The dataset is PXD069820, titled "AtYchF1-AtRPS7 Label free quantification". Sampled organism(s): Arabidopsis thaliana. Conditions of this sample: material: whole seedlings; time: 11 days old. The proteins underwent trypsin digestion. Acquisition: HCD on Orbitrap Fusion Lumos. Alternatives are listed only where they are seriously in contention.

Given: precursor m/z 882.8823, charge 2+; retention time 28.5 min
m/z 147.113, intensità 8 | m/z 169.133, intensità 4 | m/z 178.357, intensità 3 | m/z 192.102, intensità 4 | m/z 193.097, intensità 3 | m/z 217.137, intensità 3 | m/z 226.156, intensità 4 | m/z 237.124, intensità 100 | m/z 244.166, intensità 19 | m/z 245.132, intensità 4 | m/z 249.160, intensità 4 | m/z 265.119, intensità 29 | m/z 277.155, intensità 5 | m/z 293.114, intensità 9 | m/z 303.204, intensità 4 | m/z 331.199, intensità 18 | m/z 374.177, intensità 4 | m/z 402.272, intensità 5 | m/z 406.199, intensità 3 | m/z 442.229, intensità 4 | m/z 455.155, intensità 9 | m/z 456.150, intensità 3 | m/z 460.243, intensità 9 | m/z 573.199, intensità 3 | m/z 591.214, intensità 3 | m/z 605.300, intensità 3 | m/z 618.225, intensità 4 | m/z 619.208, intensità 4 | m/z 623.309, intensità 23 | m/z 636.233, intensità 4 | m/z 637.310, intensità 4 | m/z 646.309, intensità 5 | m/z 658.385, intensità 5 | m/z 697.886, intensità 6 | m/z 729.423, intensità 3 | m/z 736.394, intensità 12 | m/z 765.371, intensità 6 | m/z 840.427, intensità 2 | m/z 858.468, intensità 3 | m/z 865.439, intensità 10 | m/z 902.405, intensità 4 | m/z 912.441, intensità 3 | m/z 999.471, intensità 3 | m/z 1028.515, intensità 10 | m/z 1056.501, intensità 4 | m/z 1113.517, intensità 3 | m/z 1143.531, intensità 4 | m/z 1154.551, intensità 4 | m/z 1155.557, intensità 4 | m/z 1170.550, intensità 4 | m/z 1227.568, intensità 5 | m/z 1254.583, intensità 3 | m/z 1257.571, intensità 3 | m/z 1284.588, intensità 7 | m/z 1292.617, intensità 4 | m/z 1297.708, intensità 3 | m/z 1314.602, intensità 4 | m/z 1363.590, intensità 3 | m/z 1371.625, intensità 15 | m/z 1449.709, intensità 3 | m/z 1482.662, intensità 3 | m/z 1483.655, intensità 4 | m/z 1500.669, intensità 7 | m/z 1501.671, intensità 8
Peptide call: TYEGGNDYEIYESPK, probability 99%
Modifications: none; Cleavages seen: 13 of 14; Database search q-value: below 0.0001
Fragment assignments: {"y1": 147.113, "y2-H2O": 226.156, "a2": 237.124, "y2": 244.166, "internal-IY-CO": 249.160, "b2": 265.119, "internal-IY": 277.155, "internal-YE": 293.114, "y3": 331.199, "internal-YEI": 406.199, "y4-H2O": 442.229, "y4": 460.243, "y5-H2O": 605.300, "y5": 623.309, "y6": 736.394, "y7": 865.439, "y8": 1028.515, "y9": 1143.531, "y10": 1257.571, "y11": 1314.602, "y12": 1371.625, "y13-H2O": 1482.662, "y13-NH3": 1483.655, "y13": 1500.669, "y13 iso1": 1501.671}
Probable second peptide in the scan: FSSC[Carbamidomethyl]GGGGGSFGAGGGFGSR (2+), giving y7 637.310, y9 765.371, y10 912.441, y11 999.471, y12 1056.501, y13 1113.517, y15 1227.568, y16 1284.588